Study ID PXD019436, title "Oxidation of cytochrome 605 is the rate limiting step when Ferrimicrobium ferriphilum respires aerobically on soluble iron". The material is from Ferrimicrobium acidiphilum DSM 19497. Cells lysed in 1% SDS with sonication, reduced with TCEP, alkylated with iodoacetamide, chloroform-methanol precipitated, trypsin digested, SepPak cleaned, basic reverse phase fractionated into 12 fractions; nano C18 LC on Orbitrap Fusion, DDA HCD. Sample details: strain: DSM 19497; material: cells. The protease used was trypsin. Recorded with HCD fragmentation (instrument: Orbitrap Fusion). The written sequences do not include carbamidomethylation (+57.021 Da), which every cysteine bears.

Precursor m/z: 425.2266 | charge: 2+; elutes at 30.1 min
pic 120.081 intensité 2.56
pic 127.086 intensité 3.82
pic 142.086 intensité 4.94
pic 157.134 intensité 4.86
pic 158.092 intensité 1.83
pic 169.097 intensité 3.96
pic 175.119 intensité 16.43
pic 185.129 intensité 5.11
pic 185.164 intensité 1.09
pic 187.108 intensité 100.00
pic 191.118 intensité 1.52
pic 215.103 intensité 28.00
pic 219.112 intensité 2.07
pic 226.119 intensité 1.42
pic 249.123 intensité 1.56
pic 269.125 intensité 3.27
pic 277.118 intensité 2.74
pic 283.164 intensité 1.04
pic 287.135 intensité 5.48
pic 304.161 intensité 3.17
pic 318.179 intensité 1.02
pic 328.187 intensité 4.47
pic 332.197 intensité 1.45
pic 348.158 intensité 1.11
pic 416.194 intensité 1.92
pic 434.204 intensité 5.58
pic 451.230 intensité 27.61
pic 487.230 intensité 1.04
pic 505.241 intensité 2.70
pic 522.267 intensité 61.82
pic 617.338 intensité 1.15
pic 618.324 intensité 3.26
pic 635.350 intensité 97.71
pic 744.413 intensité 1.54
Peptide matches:
- DVLAFER 99%
Formula: C38H60N10O12 | Precursor error: -0.7 ppm | Explained intensity: 94% | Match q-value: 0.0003 | Protein match: Recombination protein RecR (recR, A0A0D8FTF8) | Residues: 89-95 | Neutral mass: 848.439 Da
Annotation: 175.119 [y1+]; 304.161 [y2+]; 451.230 [y3+]; 522.267 [y4+]; 635.350 [y5+]; 318.179 [y5++]; 215.103 [b2+]; 328.187 [b3+]; 158.092 [y1-NH3+]; 287.135 [y2-NH3+]; 434.204 [y3-NH3+]; 505.241 [y4-NH3+]; 617.338 [y5-H2O+]; 618.324 [y5-NH3+]; 187.108 [a2+]; 157.134 [int. LA-CO]; 185.129 [int. LA]; 191.118 [int. AF-CO]; 219.112 [int. AF]; 249.123 [int. FE-CO]; 277.118 [int. FE]; 332.197 [int. LAF]; 348.158 [int. AFE]; 120.081 [Imm-F]